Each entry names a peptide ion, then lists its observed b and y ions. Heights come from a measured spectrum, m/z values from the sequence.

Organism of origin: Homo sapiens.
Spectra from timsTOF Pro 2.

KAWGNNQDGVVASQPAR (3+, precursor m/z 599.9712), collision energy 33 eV
(386.219,29) "b3"|(535.754,50) "b10²⁺"|(557.283,100) "b5"|(558.299,75) "y5"|(564.294,74) "y11²⁺"|(629.337,40) "y6"|(728.405,70) "y7"|(827.473,32) "y8"|
(914.411,40) "b8"|(971.433,19) "b9"|(999.522,40) "y10"|(1070.501,94) "b10"|(1169.570,46) "b11"

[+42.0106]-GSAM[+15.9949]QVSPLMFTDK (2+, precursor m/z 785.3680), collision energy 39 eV
(363.187,33) "y3"|(405.144,17) "b4"|(533.202,33) "b5"|(1037.534,100) "y9"|(1165.592,59) "y10"|(1207.549,19) "b11"|(1308.596,38) "b12"|(1312.628,27) "y11"|
(1423.623,20) "b13"

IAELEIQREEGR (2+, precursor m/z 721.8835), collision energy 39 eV
(232.140,56) "y2"|(314.171,63) "b3"|(556.298,100) "b5"|(774.385,43) "y6"|(797.440,55) "b7"|(953.541,53) "b8"|(1016.512,38) "y8"|(1082.584,46) "b9"|
(1211.627,32) "b10"|(1329.676,50) "y11"

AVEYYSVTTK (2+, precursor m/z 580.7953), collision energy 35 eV
(300.155,95) "b3"|(349.208,65) "y3"|(448.277,68) "y4"|(463.219,34) "b4"|(535.309,64) "y5"|(698.372,10) "y6"|(861.435,100) "y7"|(990.478,88) "y8"

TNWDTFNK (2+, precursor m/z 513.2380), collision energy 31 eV
(261.156,88) "y2"|(509.272,35) "y4"|(517.204,32) "b4"|(624.299,69) "y5"|(810.378,100) "y6"|(924.421,76) "y7"

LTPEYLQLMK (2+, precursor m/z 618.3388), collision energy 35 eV
(278.153,42) "y2"|(391.237,48) "y3"|(519.296,56) "y4"|(604.298,87) "b5"|(632.380,82) "y5"|(717.382,18) "b6"|(795.443,86) "y6"|(845.440,44) "b7"|
(924.486,74) "y7"|(1021.539,100) "y8"

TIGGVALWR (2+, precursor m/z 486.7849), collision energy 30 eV
(329.182,3) "b4"|(474.282,22) "y3"|(545.319,33) "y4"|(644.388,21) "y5"|(701.409,19) "y6"|(758.431,100) "y7"|(871.515,13) "y8"

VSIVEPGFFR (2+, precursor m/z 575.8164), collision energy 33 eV
(300.192,19) "b3"|(322.187,30) "y2"|(399.260,19) "b4"|(526.277,25) "y4"|(623.330,100) "y5"|(752.373,27) "y6"|(851.441,30) "y7"|(964.525,36) "y8"|
(1051.557,29) "y9"

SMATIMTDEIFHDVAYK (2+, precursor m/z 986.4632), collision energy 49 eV
(290.117,29) "b3"|(310.176,43) "y2"|(381.213,37) "y3"|(391.165,85) "b4"|(480.282,57) "y4"|(504.249,48) "b5"|(595.309,57) "y5"|(635.289,30) "b6"|
(732.367,50) "y6"|(736.337,49) "b7"|(851.364,39) "b8"|(879.436,51) "y7"|(980.406,31) "b9"|(992.520,46) "y8"|(1093.490,55) "b10"|(1121.563,46) "y9"|
(1236.589,28) "y10"|(1337.637,35) "y11"|(1468.678,100) "y12"|(1581.762,23) "y13"|(1591.713,23) "b14"|(1662.750,23) "b15"

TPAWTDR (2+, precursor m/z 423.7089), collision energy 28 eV
(391.194,48) "y3"|(456.224,29) "b4"|(577.273,44) "y4"|(648.310,100) "y5"|(745.363,28) "y6"